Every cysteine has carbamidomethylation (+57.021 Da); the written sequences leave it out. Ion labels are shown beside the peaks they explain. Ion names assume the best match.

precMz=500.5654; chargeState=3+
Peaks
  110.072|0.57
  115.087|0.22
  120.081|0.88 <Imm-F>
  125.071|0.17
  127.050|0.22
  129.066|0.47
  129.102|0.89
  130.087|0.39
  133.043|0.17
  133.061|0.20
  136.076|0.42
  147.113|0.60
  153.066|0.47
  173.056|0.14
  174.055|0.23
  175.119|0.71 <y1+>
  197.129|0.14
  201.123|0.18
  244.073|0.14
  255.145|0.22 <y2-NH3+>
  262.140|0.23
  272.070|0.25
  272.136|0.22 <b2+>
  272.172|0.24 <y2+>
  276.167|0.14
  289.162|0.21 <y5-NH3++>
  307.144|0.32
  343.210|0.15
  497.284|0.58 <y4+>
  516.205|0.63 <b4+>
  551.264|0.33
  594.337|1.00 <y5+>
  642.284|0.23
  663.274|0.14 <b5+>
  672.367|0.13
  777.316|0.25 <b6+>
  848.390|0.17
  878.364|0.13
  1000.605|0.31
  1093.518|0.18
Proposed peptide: RDEDFNEPPQPR 90%
Modifications: none
Molecular formula: C63H94N20O23
Theoretical neutral mass: 1498.6801 Da
Share of listed intensity explained: 38%
Observed mass: 1498.674 Da

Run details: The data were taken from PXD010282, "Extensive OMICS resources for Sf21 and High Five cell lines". The study covers Spodoptera frugiperda and Trichoplusia ni. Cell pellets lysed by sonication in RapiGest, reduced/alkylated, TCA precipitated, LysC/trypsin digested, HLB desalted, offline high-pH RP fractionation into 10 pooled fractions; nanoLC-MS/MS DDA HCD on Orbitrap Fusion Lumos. Sample details: strain: Sf21; material: cells; extract: tryptic peptides, high pH reversed-phase prefractionated; method: MaxQuant Andromeda peak list, HCD FTMS. Protein digestion was performed with trypsin. Fragment peaks have been charge-reduced to 1+ wherever their charge could be determined.